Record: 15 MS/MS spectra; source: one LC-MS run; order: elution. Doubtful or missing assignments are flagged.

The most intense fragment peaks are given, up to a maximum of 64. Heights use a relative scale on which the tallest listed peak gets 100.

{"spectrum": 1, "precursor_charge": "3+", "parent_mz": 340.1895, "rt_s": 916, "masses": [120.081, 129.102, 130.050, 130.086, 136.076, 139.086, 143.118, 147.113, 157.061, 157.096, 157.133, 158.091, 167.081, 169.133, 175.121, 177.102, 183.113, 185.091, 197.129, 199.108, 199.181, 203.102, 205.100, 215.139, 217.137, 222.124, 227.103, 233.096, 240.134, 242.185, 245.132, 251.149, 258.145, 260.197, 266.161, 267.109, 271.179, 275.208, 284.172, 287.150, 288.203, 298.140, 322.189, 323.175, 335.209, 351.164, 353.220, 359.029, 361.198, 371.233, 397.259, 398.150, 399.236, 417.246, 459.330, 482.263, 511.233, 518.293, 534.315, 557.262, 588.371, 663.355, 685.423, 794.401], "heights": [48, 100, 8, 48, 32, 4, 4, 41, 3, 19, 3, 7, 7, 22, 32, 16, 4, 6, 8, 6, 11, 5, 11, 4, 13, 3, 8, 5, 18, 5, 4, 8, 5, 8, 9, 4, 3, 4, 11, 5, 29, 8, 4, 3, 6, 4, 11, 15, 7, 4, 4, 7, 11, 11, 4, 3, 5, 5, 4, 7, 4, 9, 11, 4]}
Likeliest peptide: no peptide assigned

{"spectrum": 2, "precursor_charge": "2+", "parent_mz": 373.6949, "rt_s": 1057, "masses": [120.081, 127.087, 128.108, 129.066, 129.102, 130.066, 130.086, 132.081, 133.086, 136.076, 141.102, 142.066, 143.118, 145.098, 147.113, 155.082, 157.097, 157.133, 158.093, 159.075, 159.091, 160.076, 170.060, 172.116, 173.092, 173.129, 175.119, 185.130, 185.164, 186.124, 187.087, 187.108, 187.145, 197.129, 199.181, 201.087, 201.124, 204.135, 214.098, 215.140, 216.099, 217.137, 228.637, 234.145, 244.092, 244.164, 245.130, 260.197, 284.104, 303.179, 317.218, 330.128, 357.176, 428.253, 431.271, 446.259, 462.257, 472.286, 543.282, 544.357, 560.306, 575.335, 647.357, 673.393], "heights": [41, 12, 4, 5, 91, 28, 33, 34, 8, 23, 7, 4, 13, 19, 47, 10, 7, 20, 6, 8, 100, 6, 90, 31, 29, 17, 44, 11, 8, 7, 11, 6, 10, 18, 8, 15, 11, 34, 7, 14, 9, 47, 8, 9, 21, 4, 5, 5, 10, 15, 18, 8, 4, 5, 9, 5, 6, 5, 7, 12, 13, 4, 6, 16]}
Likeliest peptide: unknown

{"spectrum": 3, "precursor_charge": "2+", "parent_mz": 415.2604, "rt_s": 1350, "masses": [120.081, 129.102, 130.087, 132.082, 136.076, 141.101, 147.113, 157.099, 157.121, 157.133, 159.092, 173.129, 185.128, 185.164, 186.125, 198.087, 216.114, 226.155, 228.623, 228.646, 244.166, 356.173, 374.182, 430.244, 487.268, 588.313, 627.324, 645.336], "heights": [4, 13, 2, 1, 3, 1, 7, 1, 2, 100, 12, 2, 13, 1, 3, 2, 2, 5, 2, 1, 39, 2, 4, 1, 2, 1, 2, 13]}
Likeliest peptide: no reliable match

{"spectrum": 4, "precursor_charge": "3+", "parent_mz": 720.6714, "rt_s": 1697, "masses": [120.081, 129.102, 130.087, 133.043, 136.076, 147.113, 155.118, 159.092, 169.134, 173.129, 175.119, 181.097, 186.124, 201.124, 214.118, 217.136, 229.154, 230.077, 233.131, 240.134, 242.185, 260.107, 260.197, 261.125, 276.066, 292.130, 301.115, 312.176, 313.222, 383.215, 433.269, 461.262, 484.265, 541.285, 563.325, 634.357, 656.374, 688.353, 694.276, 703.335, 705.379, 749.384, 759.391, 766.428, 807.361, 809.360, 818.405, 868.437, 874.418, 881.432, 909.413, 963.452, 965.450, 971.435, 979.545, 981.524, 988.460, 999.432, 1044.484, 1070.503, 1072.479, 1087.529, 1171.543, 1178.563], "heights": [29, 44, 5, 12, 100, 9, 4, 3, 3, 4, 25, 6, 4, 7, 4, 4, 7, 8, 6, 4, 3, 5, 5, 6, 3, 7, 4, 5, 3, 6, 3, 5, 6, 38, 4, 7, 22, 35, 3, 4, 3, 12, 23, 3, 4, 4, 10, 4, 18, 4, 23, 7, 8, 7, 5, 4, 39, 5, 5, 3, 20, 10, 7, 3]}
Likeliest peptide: no confident match

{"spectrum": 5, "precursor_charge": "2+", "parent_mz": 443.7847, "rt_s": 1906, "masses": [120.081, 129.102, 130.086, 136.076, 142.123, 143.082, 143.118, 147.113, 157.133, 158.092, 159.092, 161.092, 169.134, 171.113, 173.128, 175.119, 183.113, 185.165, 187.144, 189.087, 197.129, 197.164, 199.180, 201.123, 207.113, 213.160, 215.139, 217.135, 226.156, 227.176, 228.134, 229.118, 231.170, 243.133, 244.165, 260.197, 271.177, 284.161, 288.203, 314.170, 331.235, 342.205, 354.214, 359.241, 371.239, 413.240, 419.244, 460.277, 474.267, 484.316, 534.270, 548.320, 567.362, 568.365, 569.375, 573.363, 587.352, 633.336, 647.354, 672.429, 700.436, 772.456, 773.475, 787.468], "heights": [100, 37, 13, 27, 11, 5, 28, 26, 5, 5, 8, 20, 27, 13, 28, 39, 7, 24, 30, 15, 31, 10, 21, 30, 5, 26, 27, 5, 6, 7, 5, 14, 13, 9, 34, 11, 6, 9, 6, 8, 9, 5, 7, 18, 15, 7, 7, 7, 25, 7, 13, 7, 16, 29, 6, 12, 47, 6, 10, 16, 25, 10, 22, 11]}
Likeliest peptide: ITVLEALK
ID confidence: 99%
Formula: C41H75N9O12
Monoisotopic mass: 885.5535 Da
Peak annotations: 129.102 -> y1-H2O+ | 130.086 -> y1-NH3+ | 147.113 -> y1+ | 187.144 -> a2+ | 197.129 -> b2-H2O+ | 215.139 -> b2+ | 260.197 -> y2+ | 331.235 -> y3+ | 460.277 -> y4+ | 573.363 -> y5+ | 672.429 -> y6+ | 773.475 -> y7+
Likely interfering peptide: TSLLDAIR, 2+, precursor 444.76. Ions: 175.119 -> y1+ | 189.087 -> b2+ | 288.203 -> y2+ | 359.241 -> y3+ | 474.267 -> y4+ | 587.352 -> y5+ | 700.436 -> y6+ | 787.468 -> y7+

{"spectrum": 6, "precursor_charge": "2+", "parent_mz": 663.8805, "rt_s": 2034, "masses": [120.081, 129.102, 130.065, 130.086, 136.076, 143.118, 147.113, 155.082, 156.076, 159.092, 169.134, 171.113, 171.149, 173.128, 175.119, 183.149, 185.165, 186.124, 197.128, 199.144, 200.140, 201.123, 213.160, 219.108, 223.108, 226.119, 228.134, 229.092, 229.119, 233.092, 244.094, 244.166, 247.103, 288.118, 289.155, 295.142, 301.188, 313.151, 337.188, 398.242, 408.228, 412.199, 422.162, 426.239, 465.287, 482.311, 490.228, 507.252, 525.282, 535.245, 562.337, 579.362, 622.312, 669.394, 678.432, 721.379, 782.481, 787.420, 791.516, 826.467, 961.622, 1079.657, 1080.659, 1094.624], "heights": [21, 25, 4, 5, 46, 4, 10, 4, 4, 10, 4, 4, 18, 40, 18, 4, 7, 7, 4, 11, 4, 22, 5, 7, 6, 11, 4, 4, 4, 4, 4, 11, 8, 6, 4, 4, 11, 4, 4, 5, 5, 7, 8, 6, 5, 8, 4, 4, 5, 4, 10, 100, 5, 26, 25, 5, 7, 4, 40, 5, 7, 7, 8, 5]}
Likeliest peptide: no confident match

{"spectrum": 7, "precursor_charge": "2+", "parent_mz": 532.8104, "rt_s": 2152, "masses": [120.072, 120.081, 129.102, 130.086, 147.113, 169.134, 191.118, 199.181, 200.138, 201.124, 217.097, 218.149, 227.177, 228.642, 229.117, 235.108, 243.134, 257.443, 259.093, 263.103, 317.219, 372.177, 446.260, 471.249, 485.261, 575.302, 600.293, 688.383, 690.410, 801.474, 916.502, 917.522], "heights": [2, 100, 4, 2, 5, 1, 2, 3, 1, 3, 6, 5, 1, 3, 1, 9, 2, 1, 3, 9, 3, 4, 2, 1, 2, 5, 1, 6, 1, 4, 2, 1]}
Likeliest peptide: none found
Some peaks fit a peptide that may have been co-isolated: FDILEEVAK, 2+, precursor 532.29. Ions: 147.113 -> y1+ | 218.149 -> y2+ | 263.103 -> b2+ | 317.219 -> y3+ | 446.260 -> y4+ | 575.302 -> y5+ | 688.383 -> y6+ | 801.474 -> y7+ | 916.502 -> y8+

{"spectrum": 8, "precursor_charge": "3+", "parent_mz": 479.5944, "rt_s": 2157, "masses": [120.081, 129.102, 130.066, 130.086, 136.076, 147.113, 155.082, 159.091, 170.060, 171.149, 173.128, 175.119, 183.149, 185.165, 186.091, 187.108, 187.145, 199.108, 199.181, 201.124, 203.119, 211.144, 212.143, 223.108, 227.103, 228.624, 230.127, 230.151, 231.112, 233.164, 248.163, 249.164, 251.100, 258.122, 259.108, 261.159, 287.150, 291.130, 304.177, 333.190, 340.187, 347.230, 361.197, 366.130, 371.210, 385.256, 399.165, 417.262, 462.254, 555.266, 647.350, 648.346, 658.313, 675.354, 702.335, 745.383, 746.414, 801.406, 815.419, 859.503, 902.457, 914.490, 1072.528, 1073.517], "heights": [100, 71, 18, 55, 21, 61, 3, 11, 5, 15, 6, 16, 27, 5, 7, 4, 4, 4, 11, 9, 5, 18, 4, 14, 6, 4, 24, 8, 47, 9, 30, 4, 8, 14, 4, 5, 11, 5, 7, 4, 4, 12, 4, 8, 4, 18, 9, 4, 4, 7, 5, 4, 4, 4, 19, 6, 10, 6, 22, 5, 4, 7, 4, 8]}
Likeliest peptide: no confident match

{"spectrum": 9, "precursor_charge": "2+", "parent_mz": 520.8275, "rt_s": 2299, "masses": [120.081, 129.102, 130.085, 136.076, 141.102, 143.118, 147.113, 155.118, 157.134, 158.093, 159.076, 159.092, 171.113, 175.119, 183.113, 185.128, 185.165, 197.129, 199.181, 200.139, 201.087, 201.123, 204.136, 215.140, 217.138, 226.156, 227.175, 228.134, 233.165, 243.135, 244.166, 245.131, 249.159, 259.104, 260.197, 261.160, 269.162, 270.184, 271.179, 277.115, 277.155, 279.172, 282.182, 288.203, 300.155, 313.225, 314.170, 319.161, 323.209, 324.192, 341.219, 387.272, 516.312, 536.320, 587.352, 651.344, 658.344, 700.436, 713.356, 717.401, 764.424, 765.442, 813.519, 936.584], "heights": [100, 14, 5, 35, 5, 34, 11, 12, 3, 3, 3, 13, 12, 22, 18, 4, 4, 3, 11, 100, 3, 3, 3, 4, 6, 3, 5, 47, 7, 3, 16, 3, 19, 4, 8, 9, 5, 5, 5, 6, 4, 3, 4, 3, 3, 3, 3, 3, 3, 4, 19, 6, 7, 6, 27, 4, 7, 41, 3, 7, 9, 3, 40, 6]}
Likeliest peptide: NLLLAEVIR
ID confidence: 90%
Alternative assignments: NIIIALIDR (prob. 10%)
Different peptides fit this precursor.
Formula: C47H85N13O13
Monoisotopic mass: 1039.6390 Da
Peak annotations under the best match: 157.134 -> internal LA-CO | 158.093 -> y1-NH3+ | 175.119 -> y1+ | 185.128 -> internal LA | 199.181 -> internal LL-CO | 200.139 -> a2+ | 201.087 -> internal AE | 227.175 -> internal LL | 228.134 -> b2+ | 271.179 -> y2-NH3+ | 288.203 -> y2+ | 300.155 -> internal AEV | 313.225 -> a3+ | 314.170 -> internal LAE | 323.209 -> b3-H2O+ | 324.192 -> b3-NH3+ | 341.219 -> b3+ | 387.272 -> y3+ | 516.312 -> y4+ | 587.352 -> y5+ | 700.436 -> y6+ | 813.519 -> y7+

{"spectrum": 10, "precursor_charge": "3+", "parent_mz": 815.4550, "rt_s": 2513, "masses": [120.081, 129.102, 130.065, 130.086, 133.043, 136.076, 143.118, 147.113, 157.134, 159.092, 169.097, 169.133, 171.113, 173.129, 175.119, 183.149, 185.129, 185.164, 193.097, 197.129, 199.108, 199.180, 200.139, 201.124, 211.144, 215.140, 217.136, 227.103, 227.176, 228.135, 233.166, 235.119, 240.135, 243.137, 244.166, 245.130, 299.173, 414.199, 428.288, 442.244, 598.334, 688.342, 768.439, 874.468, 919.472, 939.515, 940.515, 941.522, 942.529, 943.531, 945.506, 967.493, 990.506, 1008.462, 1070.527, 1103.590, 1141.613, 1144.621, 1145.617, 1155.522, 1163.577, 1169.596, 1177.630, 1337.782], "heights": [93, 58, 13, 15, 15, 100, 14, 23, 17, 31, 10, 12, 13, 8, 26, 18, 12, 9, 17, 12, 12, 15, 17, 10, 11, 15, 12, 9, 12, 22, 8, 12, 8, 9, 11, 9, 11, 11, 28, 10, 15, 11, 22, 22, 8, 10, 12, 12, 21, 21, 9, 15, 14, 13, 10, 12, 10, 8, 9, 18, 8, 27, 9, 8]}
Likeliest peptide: unidentified

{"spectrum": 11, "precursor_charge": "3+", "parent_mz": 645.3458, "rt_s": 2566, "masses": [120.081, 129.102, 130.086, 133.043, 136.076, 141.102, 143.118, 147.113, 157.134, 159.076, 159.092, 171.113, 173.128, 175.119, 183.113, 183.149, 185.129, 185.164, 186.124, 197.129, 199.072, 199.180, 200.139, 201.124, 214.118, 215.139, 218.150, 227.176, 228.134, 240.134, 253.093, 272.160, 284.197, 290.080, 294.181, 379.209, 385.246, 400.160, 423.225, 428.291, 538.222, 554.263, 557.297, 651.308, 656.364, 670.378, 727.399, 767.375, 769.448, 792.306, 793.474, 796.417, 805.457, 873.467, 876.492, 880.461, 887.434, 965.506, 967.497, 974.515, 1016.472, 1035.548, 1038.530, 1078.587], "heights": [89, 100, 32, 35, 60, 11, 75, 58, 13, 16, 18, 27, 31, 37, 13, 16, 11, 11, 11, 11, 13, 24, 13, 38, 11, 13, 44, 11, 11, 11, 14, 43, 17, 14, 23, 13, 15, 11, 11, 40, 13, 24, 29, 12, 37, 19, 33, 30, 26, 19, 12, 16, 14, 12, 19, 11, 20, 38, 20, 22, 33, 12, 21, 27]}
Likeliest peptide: not identified

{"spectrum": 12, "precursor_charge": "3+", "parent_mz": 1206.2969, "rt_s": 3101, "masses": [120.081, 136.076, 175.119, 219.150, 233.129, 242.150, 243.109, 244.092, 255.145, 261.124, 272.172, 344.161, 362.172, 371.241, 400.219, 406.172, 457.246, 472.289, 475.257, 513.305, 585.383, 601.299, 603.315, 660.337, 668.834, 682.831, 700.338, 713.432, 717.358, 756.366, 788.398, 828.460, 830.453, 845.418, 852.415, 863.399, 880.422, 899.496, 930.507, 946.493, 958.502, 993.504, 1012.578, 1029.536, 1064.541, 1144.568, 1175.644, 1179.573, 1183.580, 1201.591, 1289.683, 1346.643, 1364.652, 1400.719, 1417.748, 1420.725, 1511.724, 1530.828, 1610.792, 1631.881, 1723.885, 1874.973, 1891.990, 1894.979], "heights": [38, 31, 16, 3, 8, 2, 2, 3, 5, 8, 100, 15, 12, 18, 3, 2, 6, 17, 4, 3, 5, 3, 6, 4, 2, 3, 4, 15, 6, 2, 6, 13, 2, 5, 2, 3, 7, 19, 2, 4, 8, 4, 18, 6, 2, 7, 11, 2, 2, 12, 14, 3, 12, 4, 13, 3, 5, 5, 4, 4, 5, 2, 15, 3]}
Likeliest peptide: not identified

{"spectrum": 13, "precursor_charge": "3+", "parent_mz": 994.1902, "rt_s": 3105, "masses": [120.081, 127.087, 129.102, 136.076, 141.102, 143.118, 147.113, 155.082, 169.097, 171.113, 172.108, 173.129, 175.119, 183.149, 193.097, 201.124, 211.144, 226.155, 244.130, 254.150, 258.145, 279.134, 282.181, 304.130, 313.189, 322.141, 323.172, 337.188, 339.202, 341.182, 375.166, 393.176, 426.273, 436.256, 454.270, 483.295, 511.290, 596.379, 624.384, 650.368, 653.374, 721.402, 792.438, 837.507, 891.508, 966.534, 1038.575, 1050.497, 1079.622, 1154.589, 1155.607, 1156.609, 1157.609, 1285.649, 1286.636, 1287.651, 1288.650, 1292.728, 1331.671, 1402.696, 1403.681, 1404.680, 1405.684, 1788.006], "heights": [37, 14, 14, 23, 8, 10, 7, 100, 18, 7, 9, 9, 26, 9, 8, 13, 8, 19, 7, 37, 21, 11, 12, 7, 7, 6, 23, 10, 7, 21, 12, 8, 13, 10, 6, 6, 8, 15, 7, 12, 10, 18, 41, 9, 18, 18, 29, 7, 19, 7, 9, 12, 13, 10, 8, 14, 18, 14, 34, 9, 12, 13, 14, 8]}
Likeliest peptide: none found

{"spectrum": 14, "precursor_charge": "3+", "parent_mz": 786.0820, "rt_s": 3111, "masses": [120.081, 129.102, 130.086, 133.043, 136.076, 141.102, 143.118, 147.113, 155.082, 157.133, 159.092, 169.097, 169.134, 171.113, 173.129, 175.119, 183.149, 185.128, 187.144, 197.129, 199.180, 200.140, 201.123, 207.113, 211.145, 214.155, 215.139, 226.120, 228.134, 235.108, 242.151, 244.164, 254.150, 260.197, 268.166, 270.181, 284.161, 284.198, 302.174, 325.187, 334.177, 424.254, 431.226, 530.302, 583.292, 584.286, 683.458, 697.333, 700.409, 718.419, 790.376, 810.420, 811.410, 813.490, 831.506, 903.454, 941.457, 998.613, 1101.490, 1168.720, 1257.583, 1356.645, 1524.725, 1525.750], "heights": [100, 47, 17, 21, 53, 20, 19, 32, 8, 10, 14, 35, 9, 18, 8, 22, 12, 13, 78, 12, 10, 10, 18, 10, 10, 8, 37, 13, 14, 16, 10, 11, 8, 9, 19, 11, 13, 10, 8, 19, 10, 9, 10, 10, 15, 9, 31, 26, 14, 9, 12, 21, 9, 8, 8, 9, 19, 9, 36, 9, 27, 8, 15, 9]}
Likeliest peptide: none found

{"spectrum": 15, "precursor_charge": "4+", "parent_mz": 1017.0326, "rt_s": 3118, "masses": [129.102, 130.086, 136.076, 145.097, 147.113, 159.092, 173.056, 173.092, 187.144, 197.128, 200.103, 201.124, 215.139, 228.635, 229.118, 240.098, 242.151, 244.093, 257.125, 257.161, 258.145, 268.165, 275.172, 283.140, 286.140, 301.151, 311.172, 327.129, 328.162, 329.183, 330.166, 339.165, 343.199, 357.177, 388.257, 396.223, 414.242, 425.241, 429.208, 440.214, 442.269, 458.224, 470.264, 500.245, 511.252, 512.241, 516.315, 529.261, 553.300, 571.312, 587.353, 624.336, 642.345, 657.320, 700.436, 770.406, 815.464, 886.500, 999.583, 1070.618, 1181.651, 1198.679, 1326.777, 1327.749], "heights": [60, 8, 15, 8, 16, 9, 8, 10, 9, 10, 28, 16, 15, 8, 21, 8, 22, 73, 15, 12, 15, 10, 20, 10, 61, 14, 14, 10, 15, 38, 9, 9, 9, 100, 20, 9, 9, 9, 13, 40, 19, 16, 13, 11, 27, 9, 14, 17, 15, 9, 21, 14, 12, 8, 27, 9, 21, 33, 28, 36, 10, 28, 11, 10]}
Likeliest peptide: no confident match

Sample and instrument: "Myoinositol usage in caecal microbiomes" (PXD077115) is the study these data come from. The sample comes from Gallus gallus. The study asks how gut bacteria of laying hens use myo-inositol, using anaerobic enrichment cultures from ileal and caecal digesta of three hens grown in minimal medium without myo-inositol, with unlabelled myo-inositol or with 13C-labelled myo-inositol. Cultures were sampled over a 36 h time course for metaproteomics with protein stable-isotope probing and 13C-NMR metabolomics. Culture cell pellets washed in PBS, lysed in SDS buffer, SDS-PAGE with in-gel trypsin digestion, C18 stage-tip cleanup; label-free LC-MS/MS on Orbitrap; protein-SIP analysis with Sipros4. Experimental condition: material: enrichment culture cell pellet from caecal digesta; treatment: 13C-labelled myo-inositol, 1 mM; dose: 1 mM; time: 8 hour incubation; medium: anaerobic minimal medium, 39 °C. Proteins were cut into peptides with trypsin. Recorded with HCD fragmentation (instrument: Q Exactive HF).